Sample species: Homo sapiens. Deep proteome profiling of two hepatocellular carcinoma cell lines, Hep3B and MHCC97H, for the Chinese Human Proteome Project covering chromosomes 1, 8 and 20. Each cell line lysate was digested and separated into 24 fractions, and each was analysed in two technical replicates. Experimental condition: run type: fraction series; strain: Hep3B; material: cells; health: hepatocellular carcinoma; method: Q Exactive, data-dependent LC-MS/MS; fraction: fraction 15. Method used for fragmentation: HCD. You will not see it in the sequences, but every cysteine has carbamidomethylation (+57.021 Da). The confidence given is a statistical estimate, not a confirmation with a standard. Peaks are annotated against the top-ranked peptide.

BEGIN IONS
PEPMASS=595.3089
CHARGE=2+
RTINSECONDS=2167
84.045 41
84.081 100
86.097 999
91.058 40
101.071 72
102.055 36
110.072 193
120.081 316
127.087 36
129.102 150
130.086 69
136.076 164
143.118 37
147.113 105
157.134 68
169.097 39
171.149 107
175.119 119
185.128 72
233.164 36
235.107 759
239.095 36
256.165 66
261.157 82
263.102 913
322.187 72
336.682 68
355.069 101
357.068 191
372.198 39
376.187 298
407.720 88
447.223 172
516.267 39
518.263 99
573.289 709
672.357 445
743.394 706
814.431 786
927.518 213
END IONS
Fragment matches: 175.12: y(1) +R, 322.19: y(2) +F, 516.27: y(4) +GH, 573.29: y(5) +G, 672.36: y(6) +V, 336.68: y(6)^2, 743.39: y(7) +A, 372.20: y(7)^2, 814.43: y(8) +A, 407.72: y(8)^2, 927.52: y(9) +L, 263.10: b(2) +DF, 376.19: b(3) +L, 447.22: b(4) +A, 518.26: b(5) +A, 235.11: a(2), 157.13: internal LA-CO, 185.13: internal LA, 233.16: internal FL-CO, 256.17: internal LAA, 261.16: internal FL, 86.10: imm. L/I, 110.07: imm. H, 120.08: imm. F
Candidate sequences:
* DFLAAVGGHFR (99%)
Mods: none
Cleavages seen: 8 of 10
Protein: Tyrosine--tRNA ligase, mitochondrial (YARS2, Q9Y2Z4)
Observed mass: 1188.603 Da
Order not fixed by the main ion series: D1-F2, G8-H9